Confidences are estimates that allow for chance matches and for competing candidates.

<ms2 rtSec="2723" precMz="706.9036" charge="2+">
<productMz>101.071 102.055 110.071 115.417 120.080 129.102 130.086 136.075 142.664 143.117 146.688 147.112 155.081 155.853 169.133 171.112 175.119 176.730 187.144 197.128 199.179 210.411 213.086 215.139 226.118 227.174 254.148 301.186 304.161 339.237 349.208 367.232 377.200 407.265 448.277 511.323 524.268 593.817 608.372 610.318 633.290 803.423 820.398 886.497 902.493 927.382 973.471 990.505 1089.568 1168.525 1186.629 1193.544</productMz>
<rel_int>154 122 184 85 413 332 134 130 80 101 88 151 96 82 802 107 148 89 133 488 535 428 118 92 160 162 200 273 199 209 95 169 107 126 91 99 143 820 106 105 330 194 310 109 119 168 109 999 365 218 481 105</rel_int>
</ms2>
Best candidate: IIPVGIENEVTTK, 0.99
PTMs: none; Molecular formula: C63H109N15O21; Calculated mass: 1411.7922 Da; Precursor mass error: +0.3 ppm; Backbone bonds with an ion: 7 of 12; Order taken from the database: G5-I6, E7-E9
Ions assigned:
m/z 990.505: y9
m/z 593.817: y11 2+
m/z 199.179: a2
m/z 1186.629: y11
m/z 1089.568: y10
m/z 129.102: y1-H2O
m/z 820.398: y7
m/z 254.148: internal PVG
m/z 367.232: internal IPVG
m/z 227.174: b2
m/z 147.112: y1
m/z 130.086: y1-NH3
m/z 102.055: E immonium
m/z 973.471: y9-NH3
m/z 610.318: internal PVGIEN
m/z 349.208: y3
m/z 448.277: y4

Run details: organism=Actinia fragacea. The sample: extract: SDT buffer protein extract, trypsin digest. Cleavage enzyme: trypsin. The instrument used was Q Exactive HF.